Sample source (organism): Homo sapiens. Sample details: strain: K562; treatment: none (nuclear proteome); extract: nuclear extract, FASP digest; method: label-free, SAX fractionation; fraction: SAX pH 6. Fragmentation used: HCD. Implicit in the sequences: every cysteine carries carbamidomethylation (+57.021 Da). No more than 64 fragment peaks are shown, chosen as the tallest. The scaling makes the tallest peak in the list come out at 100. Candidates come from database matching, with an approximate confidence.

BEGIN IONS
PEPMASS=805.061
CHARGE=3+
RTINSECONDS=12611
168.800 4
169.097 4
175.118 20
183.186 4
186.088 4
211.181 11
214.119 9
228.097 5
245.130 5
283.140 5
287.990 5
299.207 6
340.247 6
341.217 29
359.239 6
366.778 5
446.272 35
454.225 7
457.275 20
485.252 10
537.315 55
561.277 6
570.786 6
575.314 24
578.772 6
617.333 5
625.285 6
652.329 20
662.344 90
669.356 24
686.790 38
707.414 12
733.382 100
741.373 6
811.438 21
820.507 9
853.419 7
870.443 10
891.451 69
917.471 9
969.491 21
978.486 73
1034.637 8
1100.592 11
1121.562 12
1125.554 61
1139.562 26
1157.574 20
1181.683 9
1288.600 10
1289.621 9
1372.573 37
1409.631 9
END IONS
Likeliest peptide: GVGLENVSNVSTMFSSAASESLAR
ID confidence: 99%
Modified residues: none; Elemental formula: C100H165N29O38S; Matched intensity: 59%; Bonds covered: 13 of 23; Source protein: Transformation/transcription domain-associated protein (TRRAP, Q9Y4A5); Observed mass: 2412.161 Da; Order not shown by the fragments: G1-G3, L4-V7, S8-V10, S11-T12, S16-A17, L22-A23
Assigned peaks: 175.118 (y(1)); 214.119 (b(3)); 359.239 (y(3)); 446.272 (y(4)); 575.314 (y(5)); 652.329 (b(7)-NH3); 662.344 (y(6)); 669.356 (b(7)); 733.382 (y(7)); 891.451 (y(9)); 969.491 (b(10)); 978.486 (y(10)); 1125.554 (y(11)); 1139.562 (b(12)-H2O); 1157.574 (b(12)); 1288.600 (b(13))